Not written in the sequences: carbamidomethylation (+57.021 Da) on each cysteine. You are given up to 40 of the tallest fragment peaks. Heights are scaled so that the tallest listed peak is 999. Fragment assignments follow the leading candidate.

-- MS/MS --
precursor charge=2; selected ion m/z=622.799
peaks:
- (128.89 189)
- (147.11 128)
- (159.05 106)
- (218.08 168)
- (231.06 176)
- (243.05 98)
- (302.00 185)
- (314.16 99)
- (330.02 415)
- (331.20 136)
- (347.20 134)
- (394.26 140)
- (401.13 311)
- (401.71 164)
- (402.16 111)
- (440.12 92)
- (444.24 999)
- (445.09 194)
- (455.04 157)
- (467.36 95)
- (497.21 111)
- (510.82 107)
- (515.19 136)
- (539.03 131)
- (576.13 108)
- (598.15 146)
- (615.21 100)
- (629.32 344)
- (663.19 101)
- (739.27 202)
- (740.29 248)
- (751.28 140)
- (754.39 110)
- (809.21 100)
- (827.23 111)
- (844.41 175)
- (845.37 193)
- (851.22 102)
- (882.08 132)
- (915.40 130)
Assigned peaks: y1 = 147.11; y2 = 218.08; y3 = 347.20; y4 = 444.24; y5 = 515.19; y6 = 629.32; y8 = 844.41; y9 = 915.40; b3 = 330.02; b4 = 401.13; y5-H2O = 497.21; y7-NH3 = 740.29; b6-H2O = 598.15; a2 = 231.06; y4 M+1 = 445.09
Ranked matches:
  [-17.0265]-QFAASQNAPEAK | 99%
Modifications: cyclisation to pyroglutamate on the N-terminus
Chemical formula: C54H81N15O19
Monoisotopic mass: 1243.5833 Da
Intensity explained: 54%
Backbone bonds with an ion: 8 of 11
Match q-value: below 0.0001
Precursor neutral mass: 1243.583 Da
Residues the ladder does not order: Q1-A3, S5-Q6

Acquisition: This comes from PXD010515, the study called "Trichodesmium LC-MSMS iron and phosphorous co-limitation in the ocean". The sample was sourced from Trichodesmium erythraeum IMS101. Experimental condition: strain: IMS101. Protease: trypsin. The instrument used was Orbitrap Fusion. The fragment scans are low resolution (about ±0.5 m/z).